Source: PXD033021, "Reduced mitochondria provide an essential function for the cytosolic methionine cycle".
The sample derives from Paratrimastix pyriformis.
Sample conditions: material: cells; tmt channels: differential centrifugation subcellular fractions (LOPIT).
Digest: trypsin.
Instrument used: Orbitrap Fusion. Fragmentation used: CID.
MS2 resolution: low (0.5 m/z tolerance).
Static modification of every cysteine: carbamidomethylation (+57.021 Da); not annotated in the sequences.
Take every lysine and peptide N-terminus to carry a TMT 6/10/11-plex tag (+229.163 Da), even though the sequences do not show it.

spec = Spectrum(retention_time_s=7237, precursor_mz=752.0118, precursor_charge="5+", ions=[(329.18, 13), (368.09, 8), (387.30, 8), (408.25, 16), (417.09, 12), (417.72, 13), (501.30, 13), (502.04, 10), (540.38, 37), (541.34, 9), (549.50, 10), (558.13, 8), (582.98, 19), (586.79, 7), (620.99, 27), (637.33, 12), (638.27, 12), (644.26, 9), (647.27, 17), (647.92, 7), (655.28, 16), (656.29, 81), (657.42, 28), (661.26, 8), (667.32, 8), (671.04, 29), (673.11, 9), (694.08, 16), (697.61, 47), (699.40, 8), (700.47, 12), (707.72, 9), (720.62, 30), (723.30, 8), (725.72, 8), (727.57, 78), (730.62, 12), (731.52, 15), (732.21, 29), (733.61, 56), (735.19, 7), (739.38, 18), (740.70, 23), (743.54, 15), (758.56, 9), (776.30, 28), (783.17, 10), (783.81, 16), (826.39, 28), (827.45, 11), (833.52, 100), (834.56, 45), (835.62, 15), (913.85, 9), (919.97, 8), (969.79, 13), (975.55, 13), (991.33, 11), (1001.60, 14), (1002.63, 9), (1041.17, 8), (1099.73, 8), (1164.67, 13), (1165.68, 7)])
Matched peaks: 387.30 is y3 +PDR; 656.29 is y6 +PTA; 727.57 is y7 +A; 826.39 is y8 +V; 1164.67 is y12; 582.98 is y12^2; 697.61 is y14^2 +TQ; 991.33 is y21^2; 540.38 is b4; 637.33 is b5 +P; 833.52 is b7 +PV; 1001.60 is b9 +PA; 541.34 is b4 M+1; 657.42 is y6 M+1; 827.45 is y8 M+1; 834.56 is b7 M+1; 1002.63 is b9 M+1
Candidates: {"AAPAPPVPAPAAPAAGPAATAATATATQPAAVVAPTAPDR": "very likely, 90%"}
PTMs: only the fixed ones | Elemental formula: C164[13C]4H272N45[15N]O51 | Calculated monoisotopic mass: 3755.0209 Da | Error: +0.5 ppm | Intensity explained: 45% | Bond coverage: 11 of 39 | Residues whose order the peaks leave open: A1-A4, P6-V7, P8-A9, P10-A19, T20-A26, T27-Q28, P29-V32, P35-A37, P38-R40